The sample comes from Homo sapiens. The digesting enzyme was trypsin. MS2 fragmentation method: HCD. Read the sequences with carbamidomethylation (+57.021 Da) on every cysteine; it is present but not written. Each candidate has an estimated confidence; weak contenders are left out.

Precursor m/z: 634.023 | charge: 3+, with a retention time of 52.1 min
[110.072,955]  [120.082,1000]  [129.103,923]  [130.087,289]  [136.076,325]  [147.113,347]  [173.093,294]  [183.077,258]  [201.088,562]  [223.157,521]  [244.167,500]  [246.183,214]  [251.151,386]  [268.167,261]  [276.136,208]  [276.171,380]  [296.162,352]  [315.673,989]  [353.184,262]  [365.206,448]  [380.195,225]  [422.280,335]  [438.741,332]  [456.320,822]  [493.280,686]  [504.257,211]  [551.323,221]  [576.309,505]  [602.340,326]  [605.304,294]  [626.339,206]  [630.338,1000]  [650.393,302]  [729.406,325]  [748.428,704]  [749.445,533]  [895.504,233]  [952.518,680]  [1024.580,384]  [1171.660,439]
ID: HILEHVFFQVVEFKK [99%]
Modified residues: none
Chemical formula: C93H138N22O21
Calculated monoisotopic mass: 1899.0407 Da
Bond coverage: 10 of 14
Protein's organism: Homo sapiens
Measured neutral mass: 1899.047 Da
Peaks accounted for: y1 = 147.113, y3 = 422.280, y4 = 551.323, y5 = 650.393, y8 = 1024.580, y9 = 1171.660, b2 = 251.151, b4 = 493.280, b5 = 630.338, b5(2+) = 315.673, b6 = 729.406, b6(2+) = 365.206, b7(2+) = 438.741, b9(2+) = 576.309, y1-H2O = 129.103, y1-NH3 = 130.087, a2 = 223.157, a5 = 602.340, int(FQ) = 276.136, int(FK) = 276.171, int(LEH) = 380.195, H immonium = 110.072, F immonium = 120.082